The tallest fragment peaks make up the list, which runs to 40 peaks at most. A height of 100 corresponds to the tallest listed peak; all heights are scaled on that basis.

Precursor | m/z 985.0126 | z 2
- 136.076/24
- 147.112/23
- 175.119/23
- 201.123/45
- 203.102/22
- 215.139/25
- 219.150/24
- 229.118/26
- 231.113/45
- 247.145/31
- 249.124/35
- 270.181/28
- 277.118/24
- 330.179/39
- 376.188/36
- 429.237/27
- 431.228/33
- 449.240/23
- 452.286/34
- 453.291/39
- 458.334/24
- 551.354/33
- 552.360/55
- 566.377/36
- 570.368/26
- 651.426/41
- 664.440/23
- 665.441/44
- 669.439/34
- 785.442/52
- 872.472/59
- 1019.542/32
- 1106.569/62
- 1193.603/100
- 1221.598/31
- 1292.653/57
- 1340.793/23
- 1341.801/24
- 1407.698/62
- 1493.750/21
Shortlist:
1. FTVTLDVSSFSPDDIVVK (99%)
Modifications: none; Molecular formula: C90H141N19O30; Monoisotopic mass: 1968.0092 Da; Precursor error: +0.7 ppm; Bond coverage: 10 of 17; Taxon: Nematostella vectensis; Order not shown by the fragments: F1-T2, V3-T4, D6-V7, P12-D14, I15-V17
Interpreted peaks:
ion	m/z
y1	147.112
TV internal	201.123
TL internal	215.139
LD internal	229.118
b2-H2O	231.113
b2	249.124
b3-H2O	330.179
VTLD internal	429.237
b4-H2O	431.228
b4	449.240
y4	458.334
y7	785.442
y8	872.472
y9	1019.542
y10	1106.569
y11	1193.603
y13	1407.698

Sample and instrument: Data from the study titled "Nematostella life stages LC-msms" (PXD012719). Origin (species): Nematostella vectensis. Digestion of the proteins employed trypsin. The instrument in this experiment was Q Exactive; ions were fragmented by HCD.